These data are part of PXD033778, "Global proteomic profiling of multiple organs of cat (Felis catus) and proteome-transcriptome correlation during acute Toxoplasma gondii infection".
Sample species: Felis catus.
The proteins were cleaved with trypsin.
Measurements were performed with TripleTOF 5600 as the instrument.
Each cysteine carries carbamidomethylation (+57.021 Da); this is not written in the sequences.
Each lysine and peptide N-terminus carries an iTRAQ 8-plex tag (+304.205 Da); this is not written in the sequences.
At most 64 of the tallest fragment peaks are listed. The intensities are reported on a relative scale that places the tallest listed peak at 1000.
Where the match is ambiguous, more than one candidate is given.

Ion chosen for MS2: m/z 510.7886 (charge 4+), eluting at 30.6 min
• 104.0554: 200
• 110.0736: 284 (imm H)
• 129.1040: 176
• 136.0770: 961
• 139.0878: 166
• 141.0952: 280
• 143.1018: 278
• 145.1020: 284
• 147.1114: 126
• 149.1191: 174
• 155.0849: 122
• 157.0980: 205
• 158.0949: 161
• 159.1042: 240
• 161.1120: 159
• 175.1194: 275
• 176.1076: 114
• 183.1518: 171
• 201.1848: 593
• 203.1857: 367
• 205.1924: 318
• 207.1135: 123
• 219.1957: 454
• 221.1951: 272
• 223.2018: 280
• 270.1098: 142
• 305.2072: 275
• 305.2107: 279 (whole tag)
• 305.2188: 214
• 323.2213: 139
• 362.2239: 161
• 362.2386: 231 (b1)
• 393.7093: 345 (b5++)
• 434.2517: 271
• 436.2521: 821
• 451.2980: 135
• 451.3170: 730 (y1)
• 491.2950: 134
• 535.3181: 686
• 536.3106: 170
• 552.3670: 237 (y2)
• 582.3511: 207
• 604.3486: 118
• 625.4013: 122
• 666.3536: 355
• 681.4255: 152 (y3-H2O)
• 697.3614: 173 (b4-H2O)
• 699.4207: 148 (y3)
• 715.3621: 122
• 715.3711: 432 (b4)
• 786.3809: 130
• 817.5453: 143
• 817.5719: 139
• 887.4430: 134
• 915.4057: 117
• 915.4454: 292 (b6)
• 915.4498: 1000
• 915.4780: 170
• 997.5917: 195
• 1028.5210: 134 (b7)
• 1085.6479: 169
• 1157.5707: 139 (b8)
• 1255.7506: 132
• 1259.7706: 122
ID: GHTDAEIEAIFTK [0.90]
Share of listed intensity explained: 22%
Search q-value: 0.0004
Order not shown by the fragments: H2-D4, A9-I10